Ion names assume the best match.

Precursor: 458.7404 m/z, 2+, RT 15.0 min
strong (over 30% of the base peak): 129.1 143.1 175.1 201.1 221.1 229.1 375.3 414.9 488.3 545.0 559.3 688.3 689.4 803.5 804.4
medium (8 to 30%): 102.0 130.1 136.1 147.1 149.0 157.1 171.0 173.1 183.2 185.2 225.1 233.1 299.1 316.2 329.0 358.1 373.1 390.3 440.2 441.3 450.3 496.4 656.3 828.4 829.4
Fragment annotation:
y1	175.1
y3	375.3
y4	488.3
y5	559.3
y6	688.3
y7	803.5
b2	229.1
b3	358.1
y1-H2O	157.1
a2	201.1
y6 iso1	689.4
y7 iso1	804.4
Leading candidate: IDEALAER
Match probability: 99%
Alternative assignments: n/a
Modifications: none
Formula: C38H65N11O15
Calculated monoisotopic mass: 915.4662 Da
Error: +0.1 ppm
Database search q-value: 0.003
Observed mass: 915.466 Da
Order taken from the database: A6-E7

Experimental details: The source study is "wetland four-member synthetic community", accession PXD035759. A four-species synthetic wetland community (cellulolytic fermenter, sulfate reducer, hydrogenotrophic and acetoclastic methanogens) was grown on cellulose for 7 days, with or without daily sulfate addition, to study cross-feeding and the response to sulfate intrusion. Enzyme used for proteolysis: trypsin. Fragment spectra were generated by HCD and measured on LTQ Orbitrap Elite. Fragment tolerance: 0.5 m/z.